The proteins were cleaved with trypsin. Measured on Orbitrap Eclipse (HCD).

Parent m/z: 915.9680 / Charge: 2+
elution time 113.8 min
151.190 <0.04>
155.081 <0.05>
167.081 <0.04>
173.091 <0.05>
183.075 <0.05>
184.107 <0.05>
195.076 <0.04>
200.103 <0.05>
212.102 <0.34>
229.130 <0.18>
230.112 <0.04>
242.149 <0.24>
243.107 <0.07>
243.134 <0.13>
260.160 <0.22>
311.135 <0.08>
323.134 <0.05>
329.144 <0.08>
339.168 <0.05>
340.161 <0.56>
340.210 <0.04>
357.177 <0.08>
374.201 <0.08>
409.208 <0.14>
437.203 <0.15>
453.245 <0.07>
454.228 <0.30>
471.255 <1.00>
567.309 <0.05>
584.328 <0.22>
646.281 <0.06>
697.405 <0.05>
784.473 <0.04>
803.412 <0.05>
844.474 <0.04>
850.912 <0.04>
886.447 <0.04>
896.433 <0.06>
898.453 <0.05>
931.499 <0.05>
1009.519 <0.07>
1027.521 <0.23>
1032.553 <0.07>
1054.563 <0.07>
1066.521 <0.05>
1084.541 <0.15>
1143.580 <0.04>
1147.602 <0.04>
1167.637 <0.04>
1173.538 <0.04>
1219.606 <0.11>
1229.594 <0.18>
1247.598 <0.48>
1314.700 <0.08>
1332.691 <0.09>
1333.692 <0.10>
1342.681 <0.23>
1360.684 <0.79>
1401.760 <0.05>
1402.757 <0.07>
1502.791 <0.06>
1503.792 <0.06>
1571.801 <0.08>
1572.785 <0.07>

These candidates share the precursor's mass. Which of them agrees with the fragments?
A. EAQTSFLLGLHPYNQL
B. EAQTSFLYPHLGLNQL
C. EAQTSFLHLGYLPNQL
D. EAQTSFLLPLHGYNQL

The answer is EAQTSFLHLGYLPNQL, option C. b and y ions with a match: 11 for A, 10 for B, 14 for C and 11 for D.

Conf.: confident, 99%
Explained peaks: 260.160 (y2) | 374.201 (y3) | 471.255 (y4) | 1054.563 (y9) | 1167.637 (y10) | 584.328 (y10^2+) | 1314.700 (y11) | 1401.760 (y12) | 1502.791 (y13) | 329.144 (b3) | 1027.521 (b9) | 1084.541 (b10) | 1247.598 (b11) | 1360.684 (b12) | 242.149 (y2-H2O) | 243.134 (y2-NH3) | 357.177 (y3-NH3) | 453.245 (y4-H2O) | 454.228 (y4-NH3) | 567.309 (y5-NH3) | 183.075 (b2-H2O) | 311.135 (b3-H2O) | 646.281 (b6-H2O) | 896.433 (b8-H2O) | 1009.519 (b9-H2O) | 1066.521 (b10-H2O) | 1229.594 (b11-H2O) | 1342.681 (b12-H2O) | 173.091 (a2) | 1219.606 (a11) | 1332.691 (a12) | 184.107 (internal PN-CO) | 200.103 (internal AQ) | 212.102 (internal PN) | 230.112 (internal QT) | 243.107 (internal NQ) | 340.161 (internal PNQ) | 1333.692 (a12 13C) | 1402.757 (y12 13C) | 1503.792 (y13 13C)